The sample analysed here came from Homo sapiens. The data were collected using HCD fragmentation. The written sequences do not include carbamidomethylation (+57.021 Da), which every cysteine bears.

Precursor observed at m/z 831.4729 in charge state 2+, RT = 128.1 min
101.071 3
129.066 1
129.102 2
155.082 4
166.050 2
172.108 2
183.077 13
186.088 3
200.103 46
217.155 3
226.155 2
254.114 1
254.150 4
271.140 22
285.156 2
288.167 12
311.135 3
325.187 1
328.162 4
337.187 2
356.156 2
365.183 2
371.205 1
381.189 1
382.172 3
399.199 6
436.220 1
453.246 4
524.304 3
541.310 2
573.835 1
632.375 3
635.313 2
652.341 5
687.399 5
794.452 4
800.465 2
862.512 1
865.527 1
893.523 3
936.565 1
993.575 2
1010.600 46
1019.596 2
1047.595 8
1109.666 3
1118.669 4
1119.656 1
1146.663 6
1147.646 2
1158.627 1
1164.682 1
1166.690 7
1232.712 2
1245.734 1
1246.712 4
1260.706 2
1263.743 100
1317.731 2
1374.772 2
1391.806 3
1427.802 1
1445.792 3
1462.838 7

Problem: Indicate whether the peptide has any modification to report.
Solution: Modifications to report: none.

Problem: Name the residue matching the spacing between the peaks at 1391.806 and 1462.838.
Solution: The spacing of 71.032 matches alanine (A), whose residue mass is 71.037.

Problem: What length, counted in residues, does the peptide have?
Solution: 16 amino acid residues.

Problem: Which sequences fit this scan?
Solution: AQAQPGVPLRELGQVV - near certain, 99%

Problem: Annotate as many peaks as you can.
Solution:
mz,ion
1263.74,y12
1010.60,y9
200.10,b2
271.14,b3
183.08,b2-17
1462.84,y14
1166.69,y11
399.20,b4
652.34,b7
687.40,y13-18(2+)
254.15,internal PGV
1246.71,y12-17
155.08,internal PG
328.16,internal QAQ
217.16,y2
632.38,y12(2+)
186.09,internal GQ
382.17,b4-17
1445.79,b14
1391.81,y13
1109.67,y10
101.07,immonium Q
993.58,y9-17
1260.71,b12
172.11,a2
1374.77,y13-17
1317.73,b13
800.47,y7
1232.71,a12
635.31,b7-17
285.16,internal GQV
371.21,a4
254.11,b3-17
1245.73,y12-18
381.19,b4-18

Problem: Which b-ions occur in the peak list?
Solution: b2, b3, b4, b7, b12, b13 and b14.

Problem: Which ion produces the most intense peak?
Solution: The peak at m/z 1263.743 is assigned to y12, which represents the last 12 residues (PGVPLRELGQVV), charge 1+.

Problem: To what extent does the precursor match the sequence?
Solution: Calculated m/z 831.4703 implies an error of +3.1 ppm.